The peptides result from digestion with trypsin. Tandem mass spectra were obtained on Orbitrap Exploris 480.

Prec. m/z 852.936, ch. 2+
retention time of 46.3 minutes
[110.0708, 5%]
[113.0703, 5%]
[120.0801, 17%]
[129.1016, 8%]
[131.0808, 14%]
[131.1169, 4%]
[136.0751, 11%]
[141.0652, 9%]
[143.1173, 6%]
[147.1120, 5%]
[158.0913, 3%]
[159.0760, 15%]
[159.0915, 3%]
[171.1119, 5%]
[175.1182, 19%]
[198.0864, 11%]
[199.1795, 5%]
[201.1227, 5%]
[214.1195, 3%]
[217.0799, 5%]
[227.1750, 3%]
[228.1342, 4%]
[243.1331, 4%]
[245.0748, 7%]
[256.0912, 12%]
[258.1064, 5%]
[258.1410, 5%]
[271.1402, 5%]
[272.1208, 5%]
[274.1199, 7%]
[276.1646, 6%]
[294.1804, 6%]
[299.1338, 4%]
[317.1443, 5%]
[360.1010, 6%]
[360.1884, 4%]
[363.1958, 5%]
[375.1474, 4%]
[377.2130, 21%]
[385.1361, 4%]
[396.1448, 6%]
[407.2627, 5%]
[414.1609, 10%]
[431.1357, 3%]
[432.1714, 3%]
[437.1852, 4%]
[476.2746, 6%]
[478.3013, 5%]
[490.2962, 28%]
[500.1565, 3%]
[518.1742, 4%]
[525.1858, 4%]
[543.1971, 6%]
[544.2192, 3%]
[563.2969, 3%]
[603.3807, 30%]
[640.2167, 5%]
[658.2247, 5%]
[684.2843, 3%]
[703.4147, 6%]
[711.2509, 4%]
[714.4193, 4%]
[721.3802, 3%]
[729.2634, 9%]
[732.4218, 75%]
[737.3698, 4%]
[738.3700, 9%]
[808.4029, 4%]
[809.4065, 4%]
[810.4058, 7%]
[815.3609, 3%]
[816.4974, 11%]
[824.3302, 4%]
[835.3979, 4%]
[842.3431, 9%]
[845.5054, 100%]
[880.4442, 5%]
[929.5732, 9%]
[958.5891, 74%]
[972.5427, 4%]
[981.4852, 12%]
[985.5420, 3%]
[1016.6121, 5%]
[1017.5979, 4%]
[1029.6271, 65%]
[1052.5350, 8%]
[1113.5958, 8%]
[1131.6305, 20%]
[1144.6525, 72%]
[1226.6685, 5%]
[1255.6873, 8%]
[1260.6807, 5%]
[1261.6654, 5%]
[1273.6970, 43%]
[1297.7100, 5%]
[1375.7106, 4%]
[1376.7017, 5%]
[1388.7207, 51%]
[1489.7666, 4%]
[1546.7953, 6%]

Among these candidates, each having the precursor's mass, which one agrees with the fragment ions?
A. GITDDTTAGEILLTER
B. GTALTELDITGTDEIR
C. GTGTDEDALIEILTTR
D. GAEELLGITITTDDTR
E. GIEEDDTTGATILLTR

GTGTDEDALIEILTTR, option C. Matches (b and y ions) = 2 for A, 4 for B, 17 for C, 3 for D and 4 for E.

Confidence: 0.99
Fragment ions: y1 (175.1182), y2 (276.1646), y3 (377.2130), y4 (490.2962), y5 (603.3807), y6 (732.4218), y7 (845.5054), y8 (958.5891), y9 (1029.6271), y10 (1144.6525), y11 (1273.6970), y12 (1388.7207), y13 (1489.7666), y14 (1546.7953), b2 (159.0760), b4 (317.1443), b5 (432.1714), y1-NH3 (158.0913), y3-NH3 (360.1884), y11-H2O (1255.6873), b2-H2O (141.0652), b3-H2O (198.0864), b4-H2O (299.1338), b5-H2O (414.1609), b6-H2O (543.1971), b7-H2O (658.2247), b8-H2O (729.2634), b9-H2O (842.3431), a2 (131.0808), int. LI-CO (199.1795), int. TD (217.0799), int. LI (227.1750), int. IE (243.1331), int. DE (245.0748), int. DED (360.1010), int. TGTD (375.1474), int. DEDA (431.1357)